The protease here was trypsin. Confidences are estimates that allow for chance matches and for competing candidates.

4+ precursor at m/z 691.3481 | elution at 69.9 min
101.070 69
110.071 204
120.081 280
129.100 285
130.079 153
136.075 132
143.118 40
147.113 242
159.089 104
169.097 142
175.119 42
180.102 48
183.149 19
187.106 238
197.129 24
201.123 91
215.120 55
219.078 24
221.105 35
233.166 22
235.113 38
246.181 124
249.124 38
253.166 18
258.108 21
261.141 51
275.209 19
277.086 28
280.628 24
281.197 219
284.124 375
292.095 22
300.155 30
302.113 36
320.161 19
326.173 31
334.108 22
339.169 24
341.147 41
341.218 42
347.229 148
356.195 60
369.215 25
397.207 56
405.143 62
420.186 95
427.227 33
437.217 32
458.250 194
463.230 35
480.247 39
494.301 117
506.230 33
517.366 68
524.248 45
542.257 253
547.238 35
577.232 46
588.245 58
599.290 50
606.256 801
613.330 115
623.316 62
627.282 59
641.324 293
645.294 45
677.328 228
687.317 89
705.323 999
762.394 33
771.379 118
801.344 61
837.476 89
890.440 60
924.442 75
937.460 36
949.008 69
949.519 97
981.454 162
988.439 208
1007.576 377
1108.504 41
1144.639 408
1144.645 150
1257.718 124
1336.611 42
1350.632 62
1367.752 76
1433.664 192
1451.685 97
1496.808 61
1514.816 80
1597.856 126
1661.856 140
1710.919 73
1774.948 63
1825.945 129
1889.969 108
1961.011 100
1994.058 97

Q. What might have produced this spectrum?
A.
1. KGSM[Oxidation]ADVPADLM[Oxidation]EQIHGLETLFTVK | very high, 99%

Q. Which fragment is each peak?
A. 147.113 [y1]; 246.181 [y2]; 347.229 [y3]; 494.301 [y4]; 837.476 [y7]; 1007.576 [y9]; 1144.639 [y10]; 1257.718 [y11]; 1514.816 [y13]; 1661.856 [y14]; 1774.948 [y15]; 1889.969 [y16]; 1961.011 [y17]; 623.316 [y22++++]; 420.186 [b4]; 606.256 [b6]; 705.323 [b7]; 437.217 [b9++]; 988.439 [b10]; 1367.752 [y12-H2O]; 1496.808 [y13-H2O]; 1597.856 [y14-CH4SO]; 1994.058 [y18-CH4SO]; 169.097 [b2-NH3]; 356.195 [b4-CH4SO]; 427.227 [b5-CH4SO]; 588.245 [b6-H2O]; 641.324 [b7-CH4SO]; 687.317 [b7-H2O]; 924.442 [b10-CH4SO]; 542.257 [b11-H2O++]; 677.328 [a7]; 197.129 [internal VP]; 201.123 [internal TV]; 219.078 [internal M[Oxidation]A]; 249.124 [internal FT]; 258.108 [internal EQ]; 277.086 [internal M[Oxidation]E]; 284.124 [internal PAD]; 292.095 [internal GSM[Oxidation]]; 300.155 [internal ADL]; 334.108 [internal M[Oxidation]AD]; 397.207 [internal PADL]; 405.143 [internal M[Oxidation]EQ]; 101.070 [imm. Q]; 110.071 [imm. H]; 120.081 [imm. F]